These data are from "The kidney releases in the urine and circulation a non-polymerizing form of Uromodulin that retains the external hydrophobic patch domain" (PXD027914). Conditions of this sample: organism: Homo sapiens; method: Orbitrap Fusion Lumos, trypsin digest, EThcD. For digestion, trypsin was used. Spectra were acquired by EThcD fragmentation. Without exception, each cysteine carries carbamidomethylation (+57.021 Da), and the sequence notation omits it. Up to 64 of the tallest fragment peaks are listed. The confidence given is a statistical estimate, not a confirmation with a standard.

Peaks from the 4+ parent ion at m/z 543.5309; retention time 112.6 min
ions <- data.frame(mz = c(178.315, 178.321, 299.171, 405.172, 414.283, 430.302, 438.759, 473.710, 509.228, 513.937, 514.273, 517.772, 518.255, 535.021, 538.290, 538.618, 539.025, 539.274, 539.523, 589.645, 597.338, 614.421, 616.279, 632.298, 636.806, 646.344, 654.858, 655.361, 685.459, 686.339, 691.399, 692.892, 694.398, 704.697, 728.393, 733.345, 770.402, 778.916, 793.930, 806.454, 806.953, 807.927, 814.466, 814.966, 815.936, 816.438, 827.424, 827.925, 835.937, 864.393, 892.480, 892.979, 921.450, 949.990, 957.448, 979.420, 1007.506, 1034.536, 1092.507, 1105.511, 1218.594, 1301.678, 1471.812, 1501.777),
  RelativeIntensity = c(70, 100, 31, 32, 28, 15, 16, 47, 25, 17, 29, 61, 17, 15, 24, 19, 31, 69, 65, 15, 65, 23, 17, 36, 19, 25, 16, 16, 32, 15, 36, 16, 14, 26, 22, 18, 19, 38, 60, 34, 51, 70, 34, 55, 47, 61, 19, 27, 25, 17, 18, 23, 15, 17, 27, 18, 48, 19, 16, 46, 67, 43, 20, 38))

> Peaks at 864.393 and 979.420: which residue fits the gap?
It works out to 115.027, which fits aspartate (D) (residue mass 115.027).

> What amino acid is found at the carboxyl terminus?
Arginine, i.e. R.

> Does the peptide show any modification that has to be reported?
No, nothing to report.

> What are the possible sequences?
LKKPMNFGFLDFTNLDDR
Confidence: confident, 99%
Close rivals: none found

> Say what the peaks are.
405.172 → y3
438.759 → c7++
513.937 → b13+++
514.273 → b13+++ M+1
518.255 → y4
539.025 → p-H2O++++
539.274 → p-NH3++++
539.523 → p-NH3++++ M+1
589.645 → b15+++
616.279 → z5
632.298 → y5
646.344 → b11++
654.858 → c11++
655.361 → c11++ M+1
694.398 → b6-H2O
728.393 → c12++
733.345 → y6
770.402 → b13++
778.916 → c13++
827.424 → b14++
827.925 → b14++ M+1
835.937 → c14++
864.393 → z7
892.480 → c15++
892.979 → c15++ M+1
949.990 → c16++
957.448 → z16++
979.420 → z8
1007.506 → c17++
1092.507 → z9

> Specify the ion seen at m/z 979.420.
The ion z8 accounts for m/z 979.420: the last 8 residues (DFTNLDDR), charge 1+.